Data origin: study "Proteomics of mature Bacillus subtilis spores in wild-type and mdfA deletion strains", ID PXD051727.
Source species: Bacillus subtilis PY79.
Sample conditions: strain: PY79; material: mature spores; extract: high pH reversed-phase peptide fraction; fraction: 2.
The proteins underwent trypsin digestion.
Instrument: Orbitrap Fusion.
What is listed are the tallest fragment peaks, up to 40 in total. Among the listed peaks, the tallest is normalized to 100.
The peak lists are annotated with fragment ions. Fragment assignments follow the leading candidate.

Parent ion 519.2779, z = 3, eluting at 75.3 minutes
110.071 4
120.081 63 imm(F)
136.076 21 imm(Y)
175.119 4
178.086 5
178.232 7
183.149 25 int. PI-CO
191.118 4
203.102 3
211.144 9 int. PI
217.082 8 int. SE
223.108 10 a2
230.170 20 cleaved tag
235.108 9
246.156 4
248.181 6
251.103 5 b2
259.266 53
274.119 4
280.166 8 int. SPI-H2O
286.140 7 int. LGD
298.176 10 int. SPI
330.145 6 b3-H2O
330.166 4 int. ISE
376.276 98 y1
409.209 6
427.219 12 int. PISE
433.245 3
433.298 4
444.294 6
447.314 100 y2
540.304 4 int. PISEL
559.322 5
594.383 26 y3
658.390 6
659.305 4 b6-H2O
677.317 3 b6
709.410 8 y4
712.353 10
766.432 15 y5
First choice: YSPISELGDFAK(tmt)
Match probability: 99%
Close rivals: none
Mods: a TMT 6/10/11-plex tag on K12
Formula: C69[13C]4H111N14[15N]O22
Calculated mass: 1554.8133 Da
Bond coverage: 7 of 11
Residues the ladder does not order: Y1-S2, P3-E6